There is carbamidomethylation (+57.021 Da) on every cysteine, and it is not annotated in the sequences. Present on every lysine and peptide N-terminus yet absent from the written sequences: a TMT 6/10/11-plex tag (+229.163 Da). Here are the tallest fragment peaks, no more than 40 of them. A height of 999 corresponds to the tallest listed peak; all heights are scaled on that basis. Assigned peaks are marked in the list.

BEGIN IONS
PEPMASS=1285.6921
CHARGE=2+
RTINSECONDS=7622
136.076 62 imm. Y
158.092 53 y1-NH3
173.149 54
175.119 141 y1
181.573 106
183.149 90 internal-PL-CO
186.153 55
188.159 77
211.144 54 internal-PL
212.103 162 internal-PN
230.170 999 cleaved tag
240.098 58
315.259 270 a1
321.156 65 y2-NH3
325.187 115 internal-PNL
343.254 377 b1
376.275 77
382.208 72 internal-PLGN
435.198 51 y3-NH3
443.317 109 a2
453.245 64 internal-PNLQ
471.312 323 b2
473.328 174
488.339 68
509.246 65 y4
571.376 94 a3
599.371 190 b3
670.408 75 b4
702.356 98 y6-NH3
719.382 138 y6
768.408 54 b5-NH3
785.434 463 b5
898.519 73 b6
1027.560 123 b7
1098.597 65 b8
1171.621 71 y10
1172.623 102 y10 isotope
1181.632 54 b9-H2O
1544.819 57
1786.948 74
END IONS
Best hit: LQQADIEATLSPNLQPLGNYR, probability 99%
PTMs: only the fixed ones
Molecular formula: C110[13C]4H185N30[15N]O36
Intensity explained: 85%
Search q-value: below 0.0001
Protein's organism: Mus musculus
Measured neutral mass: 2569.370 Da
Order taken from the database: T9-S11, P12-Q15, P16-L17, G18-Y20

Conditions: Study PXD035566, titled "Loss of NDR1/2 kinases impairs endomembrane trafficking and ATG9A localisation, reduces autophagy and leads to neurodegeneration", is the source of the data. Organism(s): Mus musculus. The study asks how loss of the kinases NDR1 and NDR2 in neurons affects brain proteostasis, endocytosis and autophagy. Hippocampi from five neuron-specific Ndr1/2 double knockout mice and five control littermates at postnatal day 20 were TMT 10-plex labelled and analysed for total proteome and phosphoproteome. Only two runs are deposited: one high-pH fraction of the total proteome acquired with two fragmentation methods. Sample details: strain: C57BL/6J background; material: hippocampus; time: postnatal day 20; extract: total proteome (phospho-enrichment flow-through), high-pH reversed-phase fraction; tmt mix: 5 control and 5 Ndr1/2 double knockout hippocampi; fraction: high-pH fraction 4. Protease: trypsin. The measurements used Orbitrap Eclipse as the mass spectrometer and HCD for fragmentation.